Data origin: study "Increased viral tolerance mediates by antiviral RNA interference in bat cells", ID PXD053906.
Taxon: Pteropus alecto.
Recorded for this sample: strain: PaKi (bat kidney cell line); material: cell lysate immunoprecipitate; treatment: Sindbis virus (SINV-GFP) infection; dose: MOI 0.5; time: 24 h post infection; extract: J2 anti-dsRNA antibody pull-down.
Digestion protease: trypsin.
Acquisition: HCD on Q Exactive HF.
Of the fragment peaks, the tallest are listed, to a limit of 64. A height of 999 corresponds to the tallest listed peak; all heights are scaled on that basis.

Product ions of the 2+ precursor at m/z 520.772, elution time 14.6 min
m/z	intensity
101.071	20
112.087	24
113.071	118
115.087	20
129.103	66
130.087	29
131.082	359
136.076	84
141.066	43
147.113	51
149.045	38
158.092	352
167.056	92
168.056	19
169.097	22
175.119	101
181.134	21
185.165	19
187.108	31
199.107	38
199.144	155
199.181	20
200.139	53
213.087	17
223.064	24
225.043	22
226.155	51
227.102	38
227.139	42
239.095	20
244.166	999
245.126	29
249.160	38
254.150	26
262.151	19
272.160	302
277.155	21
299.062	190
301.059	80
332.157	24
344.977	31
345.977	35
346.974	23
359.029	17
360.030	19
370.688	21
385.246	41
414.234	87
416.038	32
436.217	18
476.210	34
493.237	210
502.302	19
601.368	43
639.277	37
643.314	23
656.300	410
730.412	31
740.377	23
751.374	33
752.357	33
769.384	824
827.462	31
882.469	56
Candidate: (cam)-TIIDQHEK, 0.80
Fragment matches: 101.071 is immonium Q, 129.103 is y1-H2O, 130.087 is y1-NH3, 131.082 is a1, 147.113 is y1, 244.166 is a2, 254.150 is b2-H2O, 272.160 is b2, 385.246 is b3, 639.277 is y5-NH3, 656.300 is y5, 751.374 is y6-H2O, 752.357 is y6-NH3, 769.384 is y6, 882.469 is y7